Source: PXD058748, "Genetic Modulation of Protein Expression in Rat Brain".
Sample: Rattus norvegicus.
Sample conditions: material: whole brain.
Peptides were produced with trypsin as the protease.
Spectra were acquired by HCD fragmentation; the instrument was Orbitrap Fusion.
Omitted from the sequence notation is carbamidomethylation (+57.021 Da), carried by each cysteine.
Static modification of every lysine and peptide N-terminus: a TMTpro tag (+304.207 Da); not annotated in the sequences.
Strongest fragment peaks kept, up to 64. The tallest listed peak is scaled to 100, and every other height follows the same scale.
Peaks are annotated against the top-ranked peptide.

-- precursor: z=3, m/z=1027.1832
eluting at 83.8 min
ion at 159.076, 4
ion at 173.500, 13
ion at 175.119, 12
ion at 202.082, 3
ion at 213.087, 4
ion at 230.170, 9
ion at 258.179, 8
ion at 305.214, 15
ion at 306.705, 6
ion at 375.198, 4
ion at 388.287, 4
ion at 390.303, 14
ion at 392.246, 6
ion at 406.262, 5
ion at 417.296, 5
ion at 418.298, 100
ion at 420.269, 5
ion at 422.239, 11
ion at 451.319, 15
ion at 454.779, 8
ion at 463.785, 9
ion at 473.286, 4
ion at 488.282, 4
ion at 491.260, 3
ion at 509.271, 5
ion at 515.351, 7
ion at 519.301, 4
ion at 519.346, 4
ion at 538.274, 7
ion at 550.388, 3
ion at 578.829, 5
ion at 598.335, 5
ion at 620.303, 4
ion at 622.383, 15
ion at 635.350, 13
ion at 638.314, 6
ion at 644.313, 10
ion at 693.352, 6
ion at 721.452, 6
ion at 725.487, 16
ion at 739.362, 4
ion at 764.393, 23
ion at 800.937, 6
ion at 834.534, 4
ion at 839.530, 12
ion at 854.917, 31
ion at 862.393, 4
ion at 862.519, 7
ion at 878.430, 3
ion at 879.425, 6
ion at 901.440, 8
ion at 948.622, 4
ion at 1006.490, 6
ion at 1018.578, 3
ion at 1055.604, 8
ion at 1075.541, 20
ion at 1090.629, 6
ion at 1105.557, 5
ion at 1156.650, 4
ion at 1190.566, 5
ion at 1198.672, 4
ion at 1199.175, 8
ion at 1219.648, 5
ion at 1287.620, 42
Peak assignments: {"175.12": "y1", "375.20": "y3", "488.28": "y4", "635.35": "y5", "764.39": "y6", "879.43": "y7", "418.30": "b1", "515.35": "b2", "725.49": "b4", "839.53": "b5", "1055.60": "b7", "1156.65": "b8", "862.39": "y7-17", "1075.54": "y9-64", "1190.57": "y10-64", "1287.62": "y11-64", "390.30": "a1", "202.08": "internal GGS", "422.24": "internal PPLN", "509.27": "internal PPLNS", "638.31": "internal PPLNSE", "305.21": "intact tag"}
Call: LPPLNSETGGSSANVPDLM[Oxidation]DEFIAER [0.90]
Modified residues: oxidation on M19; Monoisotopic mass: 3078.5140 Da; Explained intensity: 54%; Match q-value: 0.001; Observed mass: 3078.528 Da; Residues the ladder does not order: P3-L4, S6-E7, G9-M19, A24-E25